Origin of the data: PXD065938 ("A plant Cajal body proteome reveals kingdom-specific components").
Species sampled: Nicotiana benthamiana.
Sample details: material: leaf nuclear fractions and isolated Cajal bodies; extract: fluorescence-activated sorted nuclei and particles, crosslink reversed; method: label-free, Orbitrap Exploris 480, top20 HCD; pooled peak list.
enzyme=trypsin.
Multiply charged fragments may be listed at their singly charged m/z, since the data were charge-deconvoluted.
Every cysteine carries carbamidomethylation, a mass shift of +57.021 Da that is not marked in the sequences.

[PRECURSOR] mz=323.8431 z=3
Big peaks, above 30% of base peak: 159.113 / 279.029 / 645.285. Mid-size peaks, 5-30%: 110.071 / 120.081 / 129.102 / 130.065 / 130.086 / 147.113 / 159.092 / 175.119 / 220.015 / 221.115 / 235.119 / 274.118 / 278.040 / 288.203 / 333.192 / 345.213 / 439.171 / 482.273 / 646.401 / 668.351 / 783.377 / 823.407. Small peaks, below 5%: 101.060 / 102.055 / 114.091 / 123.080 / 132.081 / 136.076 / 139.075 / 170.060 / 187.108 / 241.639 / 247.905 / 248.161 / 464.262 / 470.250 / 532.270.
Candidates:
* KEELHWK: 0.85
* anything else: 0.15
Mods: none
Bonds covered: 3 of 6
Measured neutral mass: 968.507 Da
Residues the ladder does not order: K1-L4
Interpreted peaks: 102.055 [Imm-E] | 110.071 [Imm-H] | 129.102 [y1-H2O] | 130.086 [y1-NH3] | 147.113 [y1] | 159.092 [Imm-W] | 333.192 [y2] | 470.250 [y3] | 823.407 [b6]